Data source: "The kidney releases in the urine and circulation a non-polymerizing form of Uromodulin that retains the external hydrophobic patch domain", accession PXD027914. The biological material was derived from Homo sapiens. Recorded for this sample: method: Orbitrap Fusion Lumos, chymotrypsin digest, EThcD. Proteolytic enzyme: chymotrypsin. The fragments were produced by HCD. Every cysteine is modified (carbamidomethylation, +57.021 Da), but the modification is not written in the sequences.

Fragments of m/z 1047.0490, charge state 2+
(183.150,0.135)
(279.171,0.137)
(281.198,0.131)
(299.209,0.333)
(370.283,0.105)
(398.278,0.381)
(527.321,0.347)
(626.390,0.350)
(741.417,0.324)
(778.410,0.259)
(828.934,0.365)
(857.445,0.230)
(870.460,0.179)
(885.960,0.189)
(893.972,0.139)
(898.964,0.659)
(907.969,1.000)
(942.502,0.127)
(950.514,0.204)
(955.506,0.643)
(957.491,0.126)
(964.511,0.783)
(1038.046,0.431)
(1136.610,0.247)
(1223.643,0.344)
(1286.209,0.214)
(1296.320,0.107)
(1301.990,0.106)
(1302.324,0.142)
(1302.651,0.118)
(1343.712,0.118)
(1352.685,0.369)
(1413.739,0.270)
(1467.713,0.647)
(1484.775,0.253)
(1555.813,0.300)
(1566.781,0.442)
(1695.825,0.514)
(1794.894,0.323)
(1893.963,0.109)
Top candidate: KAVVEVDESGTRAAAATGTIF [almost certain, 99%]
Modifications: none
Formula: C90H149N25O32
Error: +1.6 ppm
Share of listed intensity explained: 87%
Bonds covered: 15 of 20
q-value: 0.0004
Protein's organism: Homo sapiens
Observed mass: 2092.083 Da
Specificity: one end was not made by the enzyme
Residues the ladder does not order: K1-A2, G10-A14
Peak annotations: 279.171 (y2); 1136.610 (y12); 1223.643 (y13); 1352.685 (y14); 1467.713 (y15); 1566.781 (y16); 1695.825 (y17); 1794.894 (y18); 1893.963 (y19); 299.209 (b3); 398.278 (b4); 527.321 (b5); 626.390 (b6); 741.417 (b7); 870.460 (b8); 957.491 (b9); 1413.739 (b14); 1484.775 (b15); 1555.813 (b16); 778.410 (b16++); 828.934 (b17++); 857.445 (b18++); 907.969 (b19++); 964.511 (b20++); 281.198 (b3-H2O); 898.964 (b19-H2O++); 955.506 (b20-H2O++); 370.283 (a4); 1038.046 (precursor-H2O++)